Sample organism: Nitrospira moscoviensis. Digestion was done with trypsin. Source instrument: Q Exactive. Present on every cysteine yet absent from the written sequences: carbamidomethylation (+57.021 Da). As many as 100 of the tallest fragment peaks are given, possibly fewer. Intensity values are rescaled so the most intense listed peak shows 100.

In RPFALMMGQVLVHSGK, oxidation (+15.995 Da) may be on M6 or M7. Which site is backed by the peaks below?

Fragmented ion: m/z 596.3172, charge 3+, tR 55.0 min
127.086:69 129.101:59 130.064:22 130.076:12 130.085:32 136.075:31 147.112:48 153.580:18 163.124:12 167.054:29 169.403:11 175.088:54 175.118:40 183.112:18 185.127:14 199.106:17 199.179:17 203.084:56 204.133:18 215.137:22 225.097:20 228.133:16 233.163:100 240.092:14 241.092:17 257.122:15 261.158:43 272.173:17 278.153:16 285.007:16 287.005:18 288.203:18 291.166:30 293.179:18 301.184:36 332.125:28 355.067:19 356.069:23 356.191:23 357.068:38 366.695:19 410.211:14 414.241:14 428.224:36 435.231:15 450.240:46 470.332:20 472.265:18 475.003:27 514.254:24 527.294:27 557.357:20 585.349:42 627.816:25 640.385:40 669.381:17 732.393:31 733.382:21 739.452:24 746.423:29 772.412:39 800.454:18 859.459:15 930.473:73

So it is M6: RPFALM(+15.99)MGQVLVHSGK. The modification must be on M6, not on M7, to fit b6 2+ at 366.695 and b6 at 732.393.

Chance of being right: 95%
Labelled peaks: {"y1-H2O": 129.101, "y1-NH3": 130.085, "y1": 147.112, "y2": 204.133, "y3": 291.166, "b5 2+": 293.179, "b6 2+": 366.695, "y4-H2O": 410.211, "y4": 428.224, "b4": 472.265, "y5": 527.294, "a5": 557.357, "b5": 585.349, "y6": 640.385, "b6": 732.393, "y7": 739.452}